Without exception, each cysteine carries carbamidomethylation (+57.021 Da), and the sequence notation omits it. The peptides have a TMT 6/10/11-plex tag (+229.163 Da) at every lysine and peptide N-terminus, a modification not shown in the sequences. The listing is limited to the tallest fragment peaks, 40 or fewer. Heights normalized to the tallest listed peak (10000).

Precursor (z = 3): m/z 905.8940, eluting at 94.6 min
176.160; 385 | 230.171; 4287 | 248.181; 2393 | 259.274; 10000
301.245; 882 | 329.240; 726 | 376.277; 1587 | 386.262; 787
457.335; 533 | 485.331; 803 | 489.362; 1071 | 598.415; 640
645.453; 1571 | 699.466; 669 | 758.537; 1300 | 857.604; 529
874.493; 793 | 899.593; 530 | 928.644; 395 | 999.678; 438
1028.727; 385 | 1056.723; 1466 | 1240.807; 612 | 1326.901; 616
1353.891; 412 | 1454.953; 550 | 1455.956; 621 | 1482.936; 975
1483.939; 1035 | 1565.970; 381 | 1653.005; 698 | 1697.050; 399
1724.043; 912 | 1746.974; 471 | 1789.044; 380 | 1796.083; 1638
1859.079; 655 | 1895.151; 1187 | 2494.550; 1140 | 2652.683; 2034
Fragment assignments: y1 +K = 376.277 | y2 +L = 489.362 | y4 +GV = 645.453 | y5 +L = 758.537 | y6 +V = 857.604 | y7 +A = 928.644 | y8 +A = 999.678 | b1 +V = 329.240 | b2 +G = 386.262 | b3 +V = 485.331 | b4 +L = 598.415 | b5 +T = 699.466 | b6 +K = 1056.723 | b8 +PS = 1240.807 | b9 +L = 1353.891 | b10 +E = 1482.936 | b14 = 1859.079 | b11-CH4SO = 1565.970 | b12-CH4SO = 1653.005 | b13-CH4SO = 1724.043 | a1 = 301.245 | a3 = 457.335 | a6 = 1028.727 | whole tag = 230.171 | b10 13C = 1483.939
Possible peptides:
#1 VGVLTKPSLEM(+15.99)SAAVLGVLK [0.99]
Calculated mass: 2714.6588 Da
Matched intensity: 51%
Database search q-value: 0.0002

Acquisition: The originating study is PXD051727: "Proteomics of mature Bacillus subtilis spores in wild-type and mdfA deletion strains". organism=Bacillus subtilis PY79. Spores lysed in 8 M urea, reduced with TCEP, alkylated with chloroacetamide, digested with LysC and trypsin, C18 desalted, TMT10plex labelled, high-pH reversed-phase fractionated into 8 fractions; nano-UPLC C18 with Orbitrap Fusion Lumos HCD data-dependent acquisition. Conditions of this sample: strain: PY79; material: mature spores; extract: high pH reversed-phase peptide fraction; fraction: 8. Cleavage enzyme: trypsin.